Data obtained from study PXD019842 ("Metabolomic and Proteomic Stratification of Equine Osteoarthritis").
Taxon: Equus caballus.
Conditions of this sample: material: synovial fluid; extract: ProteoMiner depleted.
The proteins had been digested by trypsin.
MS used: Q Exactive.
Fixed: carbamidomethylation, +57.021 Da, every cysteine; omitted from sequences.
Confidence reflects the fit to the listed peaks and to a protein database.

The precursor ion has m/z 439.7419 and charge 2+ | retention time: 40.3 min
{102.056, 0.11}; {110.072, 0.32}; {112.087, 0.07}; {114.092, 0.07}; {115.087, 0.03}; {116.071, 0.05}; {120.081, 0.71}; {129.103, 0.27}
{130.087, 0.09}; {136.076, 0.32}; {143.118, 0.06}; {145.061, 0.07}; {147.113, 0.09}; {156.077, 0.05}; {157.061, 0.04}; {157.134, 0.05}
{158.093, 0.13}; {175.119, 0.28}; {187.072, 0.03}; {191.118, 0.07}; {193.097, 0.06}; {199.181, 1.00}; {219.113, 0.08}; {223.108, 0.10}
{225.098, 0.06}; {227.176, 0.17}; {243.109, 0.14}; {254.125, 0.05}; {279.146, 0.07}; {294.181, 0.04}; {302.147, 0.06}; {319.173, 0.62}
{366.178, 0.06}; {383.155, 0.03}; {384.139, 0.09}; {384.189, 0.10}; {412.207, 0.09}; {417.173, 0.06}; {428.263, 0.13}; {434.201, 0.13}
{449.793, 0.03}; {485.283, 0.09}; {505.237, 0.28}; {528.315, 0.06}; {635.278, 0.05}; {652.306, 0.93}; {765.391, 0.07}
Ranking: {"LIFADGSR": "near certain"}
Mods: none
Chemical formula: C39H63N11O12
Error: +4.0 ppm
Bond coverage: 6 of 7
Species: Equus caballus
Neutral mass: 877.469 Da
Stretches of unproven order: G6-S7
Explained peaks: a2 at 199.18, y6 at 652.31, Imm-F at 120.08, y3 at 319.17, y5 at 505.24, y1 at 175.12, b2 at 227.18, y4 at 434.20, y1-NH3 at 158.09, int. FA at 219.11, Imm-R-NH3 at 112.09, y7 at 765.39, int. FA-CO at 191.12, int. GS at 145.06, y4-NH3 at 417.17, y3-NH3 at 302.15, y6-NH3 at 635.28, int. AD at 187.07